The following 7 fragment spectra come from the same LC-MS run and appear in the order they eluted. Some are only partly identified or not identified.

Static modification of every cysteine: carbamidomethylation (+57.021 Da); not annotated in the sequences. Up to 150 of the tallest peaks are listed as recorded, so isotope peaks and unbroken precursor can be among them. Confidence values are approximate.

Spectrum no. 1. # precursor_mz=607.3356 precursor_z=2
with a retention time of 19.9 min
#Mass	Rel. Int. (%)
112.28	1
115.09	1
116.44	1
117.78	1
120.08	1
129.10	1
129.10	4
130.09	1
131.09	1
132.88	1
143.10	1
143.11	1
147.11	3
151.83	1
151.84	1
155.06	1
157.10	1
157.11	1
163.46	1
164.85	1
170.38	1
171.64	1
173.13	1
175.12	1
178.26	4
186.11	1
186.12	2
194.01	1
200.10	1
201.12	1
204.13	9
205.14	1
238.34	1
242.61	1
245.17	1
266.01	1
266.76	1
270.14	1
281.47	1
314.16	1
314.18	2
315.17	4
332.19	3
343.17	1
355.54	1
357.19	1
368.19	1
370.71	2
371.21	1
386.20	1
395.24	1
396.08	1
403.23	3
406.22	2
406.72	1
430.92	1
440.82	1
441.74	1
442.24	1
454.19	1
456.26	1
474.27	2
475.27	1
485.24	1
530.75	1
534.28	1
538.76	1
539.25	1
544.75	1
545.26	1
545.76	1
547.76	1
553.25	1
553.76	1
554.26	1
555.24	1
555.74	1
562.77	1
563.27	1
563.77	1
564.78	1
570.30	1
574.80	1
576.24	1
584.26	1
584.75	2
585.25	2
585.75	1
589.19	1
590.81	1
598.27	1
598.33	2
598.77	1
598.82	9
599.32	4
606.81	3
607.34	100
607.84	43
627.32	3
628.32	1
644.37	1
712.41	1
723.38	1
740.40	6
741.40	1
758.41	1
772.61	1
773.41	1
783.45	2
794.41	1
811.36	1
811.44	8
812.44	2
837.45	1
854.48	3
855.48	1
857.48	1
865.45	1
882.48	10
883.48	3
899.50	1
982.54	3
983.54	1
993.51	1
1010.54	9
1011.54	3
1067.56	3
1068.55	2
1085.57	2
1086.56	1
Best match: RAEVNGLAAQGK - almost certain
Explained peaks:
mz,ion
607.34,precursor++
607.84,precursor++ iso1
882.48,b9
204.13,y2
598.82,precursor-NH3++
1010.54,b10
811.44,b8
740.40,b7
599.32,a6
315.17,y3-NH3
129.10,y1-H2O
1011.54,b10 iso1
854.48,a9
1067.56,b11
147.11,y1
403.23,y4
332.19,y3
883.48,b9 iso1
627.32,b6
982.54,a10
783.45,a8
812.44,b8 iso1
406.22,b8++
474.27,y5
598.33,precursor-H2O++
314.18,y3-H2O
186.12,y2-H2O
370.71,b7++
1068.55,b11 iso1
712.41,a7
130.09,y1-NH3
741.40,b7 iso1
357.19,b3
983.54,a10 iso1
570.30,b5
406.72,b8++ iso1
200.10,internal AQ
386.20,y4-NH3
314.16,b6++
794.41,b8-NH3
441.74,b9++
644.37,y7
758.41,y8
456.26,b4
857.48,y9
855.48,a9 iso1
865.45,b9-NH3
205.14,y2 iso1
534.28,b11++
371.21,b7++ iso1
723.38,b7-NH3
442.24,b9++ iso1
628.32,b6 iso1
993.51,b10-NH3
475.27,y5 iso1
131.09,y1-NH3 iso1

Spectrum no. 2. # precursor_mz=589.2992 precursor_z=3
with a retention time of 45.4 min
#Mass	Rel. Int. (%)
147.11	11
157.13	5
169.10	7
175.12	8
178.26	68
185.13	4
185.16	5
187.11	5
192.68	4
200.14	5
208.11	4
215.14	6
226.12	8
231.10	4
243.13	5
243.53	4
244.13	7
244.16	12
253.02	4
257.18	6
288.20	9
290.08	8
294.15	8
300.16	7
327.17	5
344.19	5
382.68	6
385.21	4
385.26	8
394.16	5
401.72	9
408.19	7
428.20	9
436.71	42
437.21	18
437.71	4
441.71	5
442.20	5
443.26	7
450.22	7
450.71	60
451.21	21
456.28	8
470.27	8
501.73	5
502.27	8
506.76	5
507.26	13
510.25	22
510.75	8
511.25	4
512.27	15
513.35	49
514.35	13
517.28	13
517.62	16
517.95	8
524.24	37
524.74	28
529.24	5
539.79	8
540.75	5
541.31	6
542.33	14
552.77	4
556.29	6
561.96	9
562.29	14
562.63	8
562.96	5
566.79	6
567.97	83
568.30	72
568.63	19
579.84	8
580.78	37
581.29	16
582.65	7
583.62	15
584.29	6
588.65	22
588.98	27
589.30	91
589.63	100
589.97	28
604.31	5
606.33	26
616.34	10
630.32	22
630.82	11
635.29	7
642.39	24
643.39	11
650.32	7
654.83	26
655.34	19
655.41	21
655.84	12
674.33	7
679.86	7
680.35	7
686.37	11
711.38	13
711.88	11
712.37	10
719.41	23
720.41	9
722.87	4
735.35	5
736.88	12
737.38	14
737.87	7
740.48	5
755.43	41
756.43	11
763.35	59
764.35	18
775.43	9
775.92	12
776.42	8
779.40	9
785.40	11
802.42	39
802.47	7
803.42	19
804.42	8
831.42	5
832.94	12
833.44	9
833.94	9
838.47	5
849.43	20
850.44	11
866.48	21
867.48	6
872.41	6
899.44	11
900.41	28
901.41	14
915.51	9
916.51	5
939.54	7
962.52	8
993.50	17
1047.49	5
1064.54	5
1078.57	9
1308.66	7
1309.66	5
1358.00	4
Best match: YREWQHFLVVNM(+15.99)K - almost certain
Explained peaks:
mz,ion
589.63,precursor+++ iso1
589.30,precursor+++
567.97,precursor-CH4SO+++
568.30,precursor-CH4SO+++ iso1
450.71,b6++
763.35,b5
524.24,b7++
580.78,b8++
589.97,precursor+++ iso2
524.74,b7++ iso1
900.41,b6
606.33,y5
719.41,y6
630.32,b9++
655.41,y6-CH4SO
866.48,y7
451.21,b6++ iso1
568.63,precursor-CH4SO+++ iso2
764.35,b5 iso1
581.29,b8++ iso1
583.62,precursor-NH3+++
542.33,y5-CH4SO
737.38,b11++ iso1
901.41,b6 iso1
507.26,y4
736.88,b11++
630.82,b9++ iso1
147.11,y1
720.41,y6 iso1
470.27,y8-CH4SO++
502.27,y8++
294.15,y2
408.19,y3
443.26,y4-CH4SO
635.29,b4
939.54,y8-CH4SO
679.86,b10++
867.48,y7 iso1
872.41,a6
344.19,y3-CH4SO
1047.49,b7
Probable second peptide in the scan: VDKITEYLCEPLRK/3 at m/z 588.65, with b4 456.28, y4 513.35, y5 642.39, b6 686.37, y6 802.42, b7 849.43, y7 915.51, b8 962.52, y8 1078.57, y10 1308.66

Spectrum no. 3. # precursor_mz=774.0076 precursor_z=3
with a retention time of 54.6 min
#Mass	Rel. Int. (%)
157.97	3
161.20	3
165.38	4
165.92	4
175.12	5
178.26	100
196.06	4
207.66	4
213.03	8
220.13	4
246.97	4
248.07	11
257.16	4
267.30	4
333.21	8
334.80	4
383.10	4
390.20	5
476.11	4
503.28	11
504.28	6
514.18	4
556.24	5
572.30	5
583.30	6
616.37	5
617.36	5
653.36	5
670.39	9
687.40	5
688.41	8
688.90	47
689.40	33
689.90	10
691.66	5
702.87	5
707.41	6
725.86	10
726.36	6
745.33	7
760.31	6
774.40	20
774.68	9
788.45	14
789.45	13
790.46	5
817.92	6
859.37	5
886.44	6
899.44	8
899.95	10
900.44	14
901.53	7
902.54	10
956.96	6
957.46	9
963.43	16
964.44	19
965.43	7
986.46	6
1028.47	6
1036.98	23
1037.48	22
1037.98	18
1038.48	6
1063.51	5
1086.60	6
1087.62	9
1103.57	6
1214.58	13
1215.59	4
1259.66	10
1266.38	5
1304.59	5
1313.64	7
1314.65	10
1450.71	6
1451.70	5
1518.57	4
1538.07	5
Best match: SCCDYALHVDITHWNDSVK - almost certain
Explained peaks:
mz,ion
1036.98,y17++
1037.48,y17++ iso1
1037.98,y17++ iso2
1214.58,y10
248.07,b2
1314.65,y11 iso1
725.86,y12++
957.46,y16++ iso1
899.44,y15++
333.21,y3
1313.64,y11
956.96,y16++
1450.71,y12
726.36,y12++ iso1
1028.47,y17-NH3++
986.46,y8
817.92,y14++
1038.48,y17++ iso3
1215.59,y10 iso1

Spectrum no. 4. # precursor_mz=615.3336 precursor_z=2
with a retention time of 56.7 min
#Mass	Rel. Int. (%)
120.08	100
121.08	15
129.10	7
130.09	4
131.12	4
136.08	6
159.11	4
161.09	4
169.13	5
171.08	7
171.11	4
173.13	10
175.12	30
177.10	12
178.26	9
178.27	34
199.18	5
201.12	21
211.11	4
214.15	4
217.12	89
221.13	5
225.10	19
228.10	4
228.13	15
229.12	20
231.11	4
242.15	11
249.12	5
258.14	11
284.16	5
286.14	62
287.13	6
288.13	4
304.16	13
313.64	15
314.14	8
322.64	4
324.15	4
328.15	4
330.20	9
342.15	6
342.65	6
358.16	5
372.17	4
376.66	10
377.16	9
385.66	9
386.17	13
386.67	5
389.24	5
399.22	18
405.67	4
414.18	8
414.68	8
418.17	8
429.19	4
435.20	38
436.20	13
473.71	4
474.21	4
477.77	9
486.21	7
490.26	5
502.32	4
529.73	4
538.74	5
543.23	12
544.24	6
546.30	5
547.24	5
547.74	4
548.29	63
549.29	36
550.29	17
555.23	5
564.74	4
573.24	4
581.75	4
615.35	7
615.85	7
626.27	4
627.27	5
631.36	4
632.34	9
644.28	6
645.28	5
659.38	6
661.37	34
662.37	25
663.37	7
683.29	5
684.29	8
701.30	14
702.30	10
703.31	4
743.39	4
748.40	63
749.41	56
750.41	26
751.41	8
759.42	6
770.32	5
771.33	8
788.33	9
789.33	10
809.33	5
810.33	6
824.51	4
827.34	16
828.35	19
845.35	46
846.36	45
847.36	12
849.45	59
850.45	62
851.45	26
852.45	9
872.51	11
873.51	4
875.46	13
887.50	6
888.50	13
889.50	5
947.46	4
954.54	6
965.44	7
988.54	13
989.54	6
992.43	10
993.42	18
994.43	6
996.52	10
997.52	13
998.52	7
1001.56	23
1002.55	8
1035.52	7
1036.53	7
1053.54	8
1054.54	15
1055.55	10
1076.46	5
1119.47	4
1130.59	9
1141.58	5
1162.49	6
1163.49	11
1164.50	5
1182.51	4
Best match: VEELQELLEK - highly likely
Explained peaks:
mz,ion
1001.56,y8
201.12,a2
229.12,b2
872.51,y7
258.14,y2-H2O
1130.59,y9
1002.55,y8 iso1
129.10,y1-H2O
759.42,y6
389.24,y3
358.16,b3
211.11,b2-H2O
502.32,y4
631.36,y5
873.51,y7 iso1
130.09,y1-NH3

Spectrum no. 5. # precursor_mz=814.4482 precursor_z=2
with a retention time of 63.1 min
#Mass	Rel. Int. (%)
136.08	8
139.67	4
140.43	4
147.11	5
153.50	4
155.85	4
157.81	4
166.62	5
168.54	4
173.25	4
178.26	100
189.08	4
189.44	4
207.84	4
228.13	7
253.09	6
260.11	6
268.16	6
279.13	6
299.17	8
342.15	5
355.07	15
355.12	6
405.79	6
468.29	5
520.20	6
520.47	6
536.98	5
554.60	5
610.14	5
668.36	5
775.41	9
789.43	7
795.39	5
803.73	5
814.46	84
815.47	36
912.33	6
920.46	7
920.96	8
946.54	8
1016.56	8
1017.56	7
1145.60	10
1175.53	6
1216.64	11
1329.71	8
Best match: VAGALAEAGVGLEEITK - highly likely
Explained peaks:
mz,ion
1216.64,y12
1145.60,y11
1016.56,y10
299.17,b4
1329.71,y13
789.43,y7
228.13,b3
1017.56,y10 iso1
147.11,y1

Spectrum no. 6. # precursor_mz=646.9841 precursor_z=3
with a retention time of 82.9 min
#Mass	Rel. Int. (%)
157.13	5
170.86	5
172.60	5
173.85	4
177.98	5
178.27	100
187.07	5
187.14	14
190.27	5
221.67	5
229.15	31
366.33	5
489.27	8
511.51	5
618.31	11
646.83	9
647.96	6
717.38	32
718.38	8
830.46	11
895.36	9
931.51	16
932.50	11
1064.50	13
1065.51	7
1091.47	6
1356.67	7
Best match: M(+15.99)TDIMTEGITIVEDINK - about even; MTDIM(+15.99)TEGITIVEDINK - about even
Localization is not certain.
Explained peaks (best match):
mz,ion
717.38,y6
931.51,y8
618.31,y5
830.46,y7
895.36,b8
489.27,y4
718.38,y6 iso1
1091.47,b10-H2O

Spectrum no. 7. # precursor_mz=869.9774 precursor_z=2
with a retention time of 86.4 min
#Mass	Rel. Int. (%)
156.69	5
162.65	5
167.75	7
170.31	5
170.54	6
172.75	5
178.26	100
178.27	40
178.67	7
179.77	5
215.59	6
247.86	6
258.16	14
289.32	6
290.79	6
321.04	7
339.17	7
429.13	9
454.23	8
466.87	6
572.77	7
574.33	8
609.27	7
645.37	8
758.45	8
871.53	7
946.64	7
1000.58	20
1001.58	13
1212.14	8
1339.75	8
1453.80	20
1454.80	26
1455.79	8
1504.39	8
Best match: WVGGPEIELIAIATGGR - highly likely
Explained peaks:
mz,ion
1454.80,y15 iso1
1000.58,y10
1453.80,y15
258.16,a2
1001.58,y10 iso1
1455.79,y15 iso2
645.37,y7
758.45,y8
574.33,y6
1339.75,y13

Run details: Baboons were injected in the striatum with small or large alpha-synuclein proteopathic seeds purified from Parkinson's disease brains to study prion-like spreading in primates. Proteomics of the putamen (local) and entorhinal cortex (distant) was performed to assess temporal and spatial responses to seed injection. Putamen and entorhinal cortex patches lysed in RIPA; 5 µg protein short SDS-PAGE, in-gel trypsin digestion, peptide extraction; label-free LC-MS/MS on Orbitrap Fusion Lumos. The sample: organism: Papio (baboon). The sample was digested using trypsin. Precursors were fragmented using HCD; instrument: Orbitrap Fusion Lumos.